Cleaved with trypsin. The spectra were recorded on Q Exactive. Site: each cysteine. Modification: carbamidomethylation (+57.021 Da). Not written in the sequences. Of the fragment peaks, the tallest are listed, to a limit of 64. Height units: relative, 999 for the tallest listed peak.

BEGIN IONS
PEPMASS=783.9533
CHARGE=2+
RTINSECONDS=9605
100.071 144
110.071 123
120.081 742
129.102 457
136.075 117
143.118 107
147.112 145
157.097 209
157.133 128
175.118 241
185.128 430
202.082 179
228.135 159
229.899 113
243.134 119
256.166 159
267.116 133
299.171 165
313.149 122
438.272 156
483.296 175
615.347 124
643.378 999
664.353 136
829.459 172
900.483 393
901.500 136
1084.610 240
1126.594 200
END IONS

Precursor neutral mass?
It is 1565.892 Da, since (m/z − 1.00728) × 2 gives that value.

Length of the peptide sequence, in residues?
It has 15 residues.

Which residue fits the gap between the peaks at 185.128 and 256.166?
With a residue mass of 71.037, alanine (A) matches the gap of 71.038.

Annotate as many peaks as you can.
129.10: y1-H2O, 147.11: y1, 157.13: a2, 185.13: b2, 228.14: int. NL, 256.17: b3, 299.17: int. LAN, 313.15: int. PNT, 483.30: b5, 643.38: y6, 829.46: y7, 900.48: y8, 1084.61: y10

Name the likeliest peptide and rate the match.
ALANLALAWPNTIAK
Reliability: 99%
Alternatives: -

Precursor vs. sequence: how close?
Theoretical m/z = 783.9538, thus error = -0.6 ppm.

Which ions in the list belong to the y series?
y1, y6, y7, y8 and y10.